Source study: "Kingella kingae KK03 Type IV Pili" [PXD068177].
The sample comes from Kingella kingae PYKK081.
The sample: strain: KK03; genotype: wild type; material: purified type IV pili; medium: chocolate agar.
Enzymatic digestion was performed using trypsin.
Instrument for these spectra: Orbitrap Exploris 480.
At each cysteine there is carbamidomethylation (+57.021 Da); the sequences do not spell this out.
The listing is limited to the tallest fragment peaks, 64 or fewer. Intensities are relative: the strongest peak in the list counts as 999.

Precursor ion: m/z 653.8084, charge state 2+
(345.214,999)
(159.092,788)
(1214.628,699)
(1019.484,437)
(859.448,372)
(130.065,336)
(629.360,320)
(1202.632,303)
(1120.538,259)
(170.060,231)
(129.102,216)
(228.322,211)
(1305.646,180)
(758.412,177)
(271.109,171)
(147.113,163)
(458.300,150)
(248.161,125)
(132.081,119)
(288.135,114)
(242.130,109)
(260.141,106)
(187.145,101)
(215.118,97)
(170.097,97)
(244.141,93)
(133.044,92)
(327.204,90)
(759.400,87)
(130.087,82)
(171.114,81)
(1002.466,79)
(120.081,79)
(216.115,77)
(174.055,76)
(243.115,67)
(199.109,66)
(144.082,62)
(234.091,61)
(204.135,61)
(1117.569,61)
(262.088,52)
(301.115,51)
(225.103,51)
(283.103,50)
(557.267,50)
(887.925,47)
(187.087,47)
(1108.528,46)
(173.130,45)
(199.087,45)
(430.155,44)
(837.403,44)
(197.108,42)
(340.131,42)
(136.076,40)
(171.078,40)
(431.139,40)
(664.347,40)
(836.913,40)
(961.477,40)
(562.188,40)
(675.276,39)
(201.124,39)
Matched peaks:
mz,ion
129.102,y1-H2O
130.087,y1-NH3
133.044,imm C(cam)
147.113,y1
159.092,imm W
171.114,internal PT-CO
199.109,internal PT
234.091,internal TC-CO
248.161,y2
260.141,a2
262.088,internal TC
283.103,internal EGN-H2O
288.135,b2
301.115,internal EGN
327.204,y3-H2O
345.214,y3
430.155,b3-H2O
458.300,y4
629.360,y6
758.412,y7
859.448,y8
1002.466,y9-NH3
1019.484,y9
1120.538,y10
Sequences that fit:
  WTCTEGNLPTK (99%)
Theoretical neutral mass: 1305.6023 Da | Mass error: -0.1 ppm | Intensity explained: 55% | Backbone bonds with an ion: 9 of 10 | Observed mass: 1305.602 Da | Stretches of unproven order: G6-N7